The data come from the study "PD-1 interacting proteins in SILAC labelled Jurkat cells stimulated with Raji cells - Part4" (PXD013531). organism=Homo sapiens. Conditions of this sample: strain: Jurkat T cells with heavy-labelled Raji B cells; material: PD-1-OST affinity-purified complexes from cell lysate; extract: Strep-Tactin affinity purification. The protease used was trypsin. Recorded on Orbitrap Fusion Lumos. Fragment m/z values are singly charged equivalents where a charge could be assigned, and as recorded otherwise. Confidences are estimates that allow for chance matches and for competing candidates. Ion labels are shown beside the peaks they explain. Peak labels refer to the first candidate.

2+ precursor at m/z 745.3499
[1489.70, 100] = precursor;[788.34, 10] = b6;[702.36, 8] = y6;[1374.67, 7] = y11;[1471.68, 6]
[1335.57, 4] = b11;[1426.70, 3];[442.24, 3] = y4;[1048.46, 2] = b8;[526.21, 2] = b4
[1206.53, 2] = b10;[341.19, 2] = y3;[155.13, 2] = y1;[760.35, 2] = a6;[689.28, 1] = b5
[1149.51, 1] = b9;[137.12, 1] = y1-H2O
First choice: DR[Label:13C(6)15N(4)]EDYVPYTGEK[Label:13C(6)15N(2)]
Estimated confidence: almost certain, 99%
Modified residues: a heavy SILAC label on R2 and a heavy SILAC label on K12; Molecular formula: C52[13C]12H94N10[15N]6O24; Theoretical neutral mass: 1488.6852 Da; Share of listed intensity explained: 94%; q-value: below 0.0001; Measured neutral mass: 1488.685 Da